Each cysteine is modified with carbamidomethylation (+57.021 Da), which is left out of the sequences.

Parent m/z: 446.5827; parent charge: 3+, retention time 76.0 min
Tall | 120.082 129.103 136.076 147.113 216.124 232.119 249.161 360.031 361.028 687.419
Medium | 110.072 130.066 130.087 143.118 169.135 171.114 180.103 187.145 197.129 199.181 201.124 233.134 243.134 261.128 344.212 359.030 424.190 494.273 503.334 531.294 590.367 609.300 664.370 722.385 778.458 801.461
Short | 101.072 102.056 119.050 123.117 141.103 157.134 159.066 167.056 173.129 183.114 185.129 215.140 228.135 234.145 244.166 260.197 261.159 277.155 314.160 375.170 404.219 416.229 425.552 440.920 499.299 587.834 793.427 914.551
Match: YIM[Oxidation]LNPSSRIK
Confidence: secure
Monoisotopic mass: 1336.7173 Da
From protein: DNA topoisomerase 1 (TOP1, P11387)
Location: 426-436
Taxon: Homo sapiens
Neutral mass: 1336.726 Da
Residues whose order the peaks leave open: S8-R9
Matched peaks: 129.103 y1-H2O; 130.087 y1-NH3; 136.076 imm(Y); 147.113 y1; 249.161 a2; 260.197 y2; 277.155 b2; 344.212 y6^2+; 375.170 int(M[Oxidation]LN); 424.190 b3; 503.334 y4; 531.294 y9^2+; 587.834 y10^2+; 590.367 y5; 687.419 y6; 801.461 y7; 914.551 y8

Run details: The biological material was derived from Homo sapiens. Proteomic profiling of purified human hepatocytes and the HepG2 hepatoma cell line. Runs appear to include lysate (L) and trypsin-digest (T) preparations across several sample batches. Conditions of this sample: method: Q Exactive, LC-MS/MS. The proteins had been digested by trypsin. Fragmentation | HCD.